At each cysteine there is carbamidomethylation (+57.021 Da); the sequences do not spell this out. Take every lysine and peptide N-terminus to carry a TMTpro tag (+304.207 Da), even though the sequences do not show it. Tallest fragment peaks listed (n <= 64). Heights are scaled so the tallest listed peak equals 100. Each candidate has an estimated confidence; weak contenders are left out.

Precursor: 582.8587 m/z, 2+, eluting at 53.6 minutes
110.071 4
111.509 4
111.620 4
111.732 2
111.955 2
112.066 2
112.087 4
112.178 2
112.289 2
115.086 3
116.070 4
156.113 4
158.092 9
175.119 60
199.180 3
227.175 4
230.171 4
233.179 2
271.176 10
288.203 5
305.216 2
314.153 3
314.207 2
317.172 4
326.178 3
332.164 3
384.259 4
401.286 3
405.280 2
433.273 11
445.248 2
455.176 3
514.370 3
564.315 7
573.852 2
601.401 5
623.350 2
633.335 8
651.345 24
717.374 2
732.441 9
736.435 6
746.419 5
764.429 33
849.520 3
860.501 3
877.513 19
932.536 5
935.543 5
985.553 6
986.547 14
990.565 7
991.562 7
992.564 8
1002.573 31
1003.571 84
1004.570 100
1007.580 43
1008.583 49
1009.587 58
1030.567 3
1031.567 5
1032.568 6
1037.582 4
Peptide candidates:
* QMSLLLR (confident)
Modifications: only the fixed ones
Elemental formula: C45[13C]7H94N12[15N]2O13S
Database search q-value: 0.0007
Protein: ATP synthase F(1) complex subunit alpha, mitochondrial (ATP5F1A, P25705)
Species: Homo sapiens
Order taken from the database: none
Marked peaks: 175.119 [y1] | 288.203 [y2] | 401.286 [y3] | 514.370 [y4] | 601.401 [y5] | 732.441 [y6] | 433.273 [b1] | 564.315 [b2] | 651.345 [b3] | 764.429 [b4] | 877.513 [b5] | 158.092 [y1-NH3] | 271.176 [y2-NH3] | 384.259 [y3-NH3] | 633.335 [b3-H2O] | 746.419 [b4-H2O] | 405.280 [a1] | 623.350 [a3] | 736.435 [a4] | 849.520 [a5] | 573.852 [p-H2O²⁺] | 314.153 [int(MSL-H2O)] | 314.207 [int(SLL)] | 332.164 [int(MSL)] | 445.248 [int(MSLL)] | 112.087 [R-NH3 immonium] | 305.216 [cleaved tag]

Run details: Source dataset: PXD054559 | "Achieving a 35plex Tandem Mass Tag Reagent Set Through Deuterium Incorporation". The sample material stems from Homo sapiens. Conditions of this sample: material: cells. The protease here was trypsin. Fragmentation used: HCD.